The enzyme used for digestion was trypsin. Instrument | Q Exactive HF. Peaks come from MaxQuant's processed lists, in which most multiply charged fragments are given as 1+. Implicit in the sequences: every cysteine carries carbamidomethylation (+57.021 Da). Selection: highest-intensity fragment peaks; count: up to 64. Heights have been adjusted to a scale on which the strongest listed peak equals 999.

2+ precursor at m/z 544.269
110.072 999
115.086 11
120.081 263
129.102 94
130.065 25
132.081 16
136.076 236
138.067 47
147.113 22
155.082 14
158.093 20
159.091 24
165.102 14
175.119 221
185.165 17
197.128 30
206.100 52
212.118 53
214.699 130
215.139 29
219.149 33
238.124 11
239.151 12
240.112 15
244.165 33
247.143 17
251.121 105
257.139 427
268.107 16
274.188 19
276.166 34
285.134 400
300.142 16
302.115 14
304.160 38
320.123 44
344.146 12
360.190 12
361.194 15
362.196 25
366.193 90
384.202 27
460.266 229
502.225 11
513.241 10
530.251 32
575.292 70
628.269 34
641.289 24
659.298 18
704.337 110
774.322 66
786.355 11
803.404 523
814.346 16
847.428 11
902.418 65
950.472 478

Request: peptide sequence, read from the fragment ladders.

The precursor, m/z 544.269 with charge state 2+, has neutral mass 1086.523 Da.

Beginning at water plus a proton (19.018), read the y ions from the C-terminus:
y1 175.119: +156.101 = R
y2 274.188: +99.069 = V
y3 460.266: +186.078 = W
y4 575.292: +115.026 = D
y5 704.337: +129.045 = E
y6 803.404: +99.067 = V
y7 950.472: +147.068 = F
MH+ - last y ion: 137.06 = H

b ions in order from the N-terminus, measured from a proton (1.007):
b2 285.134: +284.127 = possibly F + H (order not shown)
b3 384.202: +99.068 = V
b4 513.241: +129.039 = E
b5 628.269: +115.028 = D
b6 814.346: +186.077 = W
What remains between the final b ion and the whole peptide (MH+, less water)? 255.17 = possibly R + V (order not shown)

The sequence assigned to this spectrum is HFVEDWVR, and its computed mass is 1086.525 Da.

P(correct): 99%
Marked peaks:
110.072,immonium H
120.081,immonium F
158.093,y(1)-17
159.091,immonium W
175.119,y(1)
219.149,int FV-28
247.143,int FV
257.139,a(2)
274.188,y(2)
285.134,b(2)
302.115,int DW
344.146,int VED
366.193,b(3)-18
384.202,b(3)
460.266,y(3)
513.241,b(4)
575.292,y(4)
628.269,b(5)
704.337,y(5)
786.355,a(6)
803.404,y(6)
814.346,b(6)
950.472,y(7)